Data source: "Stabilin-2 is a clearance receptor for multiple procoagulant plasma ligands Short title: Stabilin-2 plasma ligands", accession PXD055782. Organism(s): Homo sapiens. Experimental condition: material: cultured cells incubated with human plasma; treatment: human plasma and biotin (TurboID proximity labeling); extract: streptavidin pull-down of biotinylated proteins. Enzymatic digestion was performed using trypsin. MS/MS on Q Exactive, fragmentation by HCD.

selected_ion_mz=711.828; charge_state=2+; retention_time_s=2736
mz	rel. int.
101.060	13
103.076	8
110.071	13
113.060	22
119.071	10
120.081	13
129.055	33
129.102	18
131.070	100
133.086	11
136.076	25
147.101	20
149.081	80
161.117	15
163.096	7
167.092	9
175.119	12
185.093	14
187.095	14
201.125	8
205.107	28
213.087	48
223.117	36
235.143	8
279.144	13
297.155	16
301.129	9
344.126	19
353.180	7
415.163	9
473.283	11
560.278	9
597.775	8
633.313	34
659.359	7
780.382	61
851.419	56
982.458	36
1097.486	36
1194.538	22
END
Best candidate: LDPDMAFC[+57.0215]ANIR [firm, 99%]
Modified residues: carbamidomethylation on C8
Elemental formula: C60H95N17O19S2
Matched intensity: 35%
Bond coverage: 8 of 11
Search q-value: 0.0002
Protein's organism: Homo sapiens
Measured neutral mass: 1421.641 Da
Annotation:
m/z 175.119: y1
m/z 473.283: y4
m/z 633.313: y5
m/z 780.382: y6
m/z 851.419: y7
m/z 982.458: y8
m/z 1097.486: y9
m/z 1194.538: y10
m/z 597.775: y10 2+
m/z 201.125: a2
m/z 344.126: int(PDM)
m/z 415.163: int(PDMA)
m/z 120.081: imm F